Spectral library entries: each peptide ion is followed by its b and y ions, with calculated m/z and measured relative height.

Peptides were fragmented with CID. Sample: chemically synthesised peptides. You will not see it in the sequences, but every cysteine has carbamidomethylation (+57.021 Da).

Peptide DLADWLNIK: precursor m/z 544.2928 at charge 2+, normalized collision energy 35
229.118 36 b_2
244.166 1 y_4++
260.197 5 y_2
300.155 15 b_3
337.205 1 y_5++
374.240 22 y_3
394.719 1 y_6++
415.182 13 b_4
430.237 5 y_7++
486.779 2 y_8++
487.324 21 y_4
601.262 12 b_5
673.403 23 y_5
714.346 17 b_6
788.430 49 y_6
828.389 5 b_7
859.467 100 y_7
941.473 8 b_8

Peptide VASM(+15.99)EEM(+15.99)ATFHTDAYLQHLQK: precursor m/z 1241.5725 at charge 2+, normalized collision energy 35
388.255 5 y_3
405.180 1 b_4
525.314 14 y_4
534.223 1 b_5
633.760 1 b_11++
653.373 7 y_5
663.265 6 b_6
677.349 1 y_11++
684.284 2 b_12++
750.883 1 y_12++
766.457 18 y_6
777.316 1 b_14++
801.407 4 y_13++
810.301 6 b_7
858.848 1 b_15++
881.338 2 b_8
910.443 9 y_15++
929.520 22 y_7
974.965 12 y_16++
979.419 3 b_17++
982.386 88 b_9
1000.557 72 y_8
1039.486 8 y_17++
1047.948 18 b_18++
1104.490 34 b_19++
1113.004 7 y_18++
1115.584 29 y_9
1129.454 6 b_10
1156.520 18 y_19++
1168.520 100 b_20++
1192.038 23 y_20++
1216.632 40 y_10
1266.513 10 b_11
1353.691 60 y_11
1367.561 10 b_12
1482.588 33 b_13
1500.759 34 y_12
1553.625 7 b_14
1601.807 19 y_13
1672.844 18 y_14
1716.688 8 b_15
1819.880 7 y_15
1829.772 14 b_16
1948.922 2 y_16
1957.831 13 b_17

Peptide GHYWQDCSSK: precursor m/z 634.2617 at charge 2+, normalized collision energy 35
195.088 26 b_2
234.145 3 y_2
298.621 1 y_5++
321.177 3 y_3
336.648 1 b_5++
358.151 39 b_3
362.650 1 y_6++
394.162 1 b_6++
474.177 1 b_7++
481.208 27 y_4
517.693 1 b_8++
537.221 1 y_8++
544.230 8 b_4
561.209 1 b_9++
596.234 15 y_5
605.751 9 y_9++
672.289 8 b_5
724.293 21 y_6
787.316 20 b_6
910.372 72 y_7
947.346 4 b_7
1034.379 3 b_8
1073.436 100 y_8
1121.411 3 b_9

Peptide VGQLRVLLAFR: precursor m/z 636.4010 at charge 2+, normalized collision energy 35
285.156 10 b_3
310.200 1 y_5++
322.187 13 y_2
327.208 2 b_6++
383.750 3 b_7++
393.224 21 y_3
398.240 5 b_4
437.785 4 y_7++
440.292 4 b_8++
475.811 3 b_9++
494.327 17 y_8++
506.309 35 y_4
549.345 7 b_10++
554.341 26 b_5
558.356 13 y_9++
586.867 11 y_10++
619.393 100 y_5
653.409 9 b_6
718.461 76 y_6
766.493 28 b_7
874.562 4 y_7
879.577 50 b_8
950.615 83 b_9
987.646 3 y_8
1097.683 90 b_10
1115.705 15 y_9

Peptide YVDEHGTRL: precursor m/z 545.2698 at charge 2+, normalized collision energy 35
263.139 22 b_2
288.203 4 y_2
292.169 20 y_5++
351.148 1 b_6++
356.690 13 y_6++
378.166 22 b_3
389.251 9 y_3
401.672 1 b_7++
414.204 92 y_7++
446.272 81 y_4
463.738 33 y_8++
479.723 39 b_8++
507.209 8 b_4
583.331 68 y_5
644.267 26 b_5
701.289 5 b_6
712.374 33 y_6
802.337 3 b_7
827.401 100 y_7
926.469 3 y_8
958.438 1 b_8